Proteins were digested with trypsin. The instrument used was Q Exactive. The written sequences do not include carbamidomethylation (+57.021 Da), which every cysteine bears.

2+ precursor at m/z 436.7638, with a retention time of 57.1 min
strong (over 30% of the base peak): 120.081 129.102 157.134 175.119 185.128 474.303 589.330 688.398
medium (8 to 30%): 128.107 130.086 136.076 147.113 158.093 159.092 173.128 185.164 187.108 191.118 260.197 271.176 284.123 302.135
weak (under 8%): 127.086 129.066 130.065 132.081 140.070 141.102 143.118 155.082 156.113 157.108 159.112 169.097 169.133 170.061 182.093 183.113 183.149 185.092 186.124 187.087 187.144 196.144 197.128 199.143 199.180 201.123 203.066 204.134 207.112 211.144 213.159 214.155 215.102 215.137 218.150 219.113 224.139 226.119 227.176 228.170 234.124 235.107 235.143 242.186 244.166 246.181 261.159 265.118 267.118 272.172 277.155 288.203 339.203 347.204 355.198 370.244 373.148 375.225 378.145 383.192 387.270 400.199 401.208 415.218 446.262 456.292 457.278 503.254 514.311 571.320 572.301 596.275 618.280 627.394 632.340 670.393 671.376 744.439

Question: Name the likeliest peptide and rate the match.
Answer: {"ALVDSVLR": 0.99}

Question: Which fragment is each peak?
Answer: 157.108 is y1-H2O | 157.134 is a2 | 158.093 is y1-NH3 | 159.112 is SV-CO internal | 169.097 is SV-H2O internal | 175.119 is y1 | 185.128 is b2 | 185.164 is LV-CO internal | 187.108 is SV internal | 203.066 is DS internal | 213.159 is LV internal | 215.102 is VD internal | 271.176 is y2-NH3 | 284.123 is VDS-H2O internal | 288.203 is y2 | 302.135 is VDS internal | 370.244 is y3-NH3 | 387.270 is y3 | 415.218 is LVDS internal | 456.292 is y4-H2O | 457.278 is y4-NH3 | 474.303 is y4 | 571.320 is y5-H2O | 572.301 is y5-NH3 | 589.330 is y5 | 670.393 is y6-H2O | 671.376 is y6-NH3 | 688.398 is y6

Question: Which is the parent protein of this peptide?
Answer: Uncharacterized protein (TDE_2611, Q73JG4), residues 732 to 739.

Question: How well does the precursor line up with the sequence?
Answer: Using the theoretical m/z of 436.7636, one obtains an error of +0.4 ppm.

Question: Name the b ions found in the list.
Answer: b2.

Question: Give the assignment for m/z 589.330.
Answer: Identity of m/z 589.330: y5 - the last 5 residues (DSVLR), charge 1+.